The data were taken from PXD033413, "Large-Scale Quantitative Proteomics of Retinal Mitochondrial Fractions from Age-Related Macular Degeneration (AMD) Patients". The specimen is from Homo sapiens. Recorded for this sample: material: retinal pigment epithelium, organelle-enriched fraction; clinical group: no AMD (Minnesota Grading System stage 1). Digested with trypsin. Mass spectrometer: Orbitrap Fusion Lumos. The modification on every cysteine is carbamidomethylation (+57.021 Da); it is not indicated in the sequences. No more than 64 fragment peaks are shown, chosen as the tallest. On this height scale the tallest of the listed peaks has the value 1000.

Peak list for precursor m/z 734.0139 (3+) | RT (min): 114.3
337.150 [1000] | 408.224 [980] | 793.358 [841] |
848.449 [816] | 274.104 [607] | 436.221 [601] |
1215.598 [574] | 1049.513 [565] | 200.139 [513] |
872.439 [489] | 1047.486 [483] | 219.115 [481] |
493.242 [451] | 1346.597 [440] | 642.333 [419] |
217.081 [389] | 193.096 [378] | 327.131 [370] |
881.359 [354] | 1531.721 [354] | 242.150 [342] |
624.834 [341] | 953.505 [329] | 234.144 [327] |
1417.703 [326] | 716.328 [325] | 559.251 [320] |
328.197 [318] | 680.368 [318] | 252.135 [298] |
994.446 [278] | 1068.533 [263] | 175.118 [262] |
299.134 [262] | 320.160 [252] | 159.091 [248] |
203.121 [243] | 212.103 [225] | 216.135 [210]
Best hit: [Gln->pyro-Glu]-QPAGVGAGGLCAESNPAGFLESK
How sure: 90%
Molecular formula: C94H146N26O33S; Theoretical neutral mass: 2199.0266 Da; Error: -3.1 ppm; Intensity explained: 35%; Bonds covered: 7 of 22; Protein match: Tectonic-3 (TCTN3, Q6NUS6); Location: 229-251; Organism: Homo sapiens; Precursor neutral mass: 2199.020 Da; Residues the ladder does not order: Q1-G4, A7-E13, S14-N15, P16-A17, G18-E21, S22-K23
Labelled peaks: 234.144 -> y(2) | 680.368 -> y(6) | 848.449 -> y(8) | 1049.513 -> y(10) | 337.150 -> b(4) | 436.221 -> b(5) | 493.242 -> b(6) | 216.135 -> y(2)-H2O | 252.135 -> a(3) | 408.224 -> a(5) | 299.134 -> internal SNP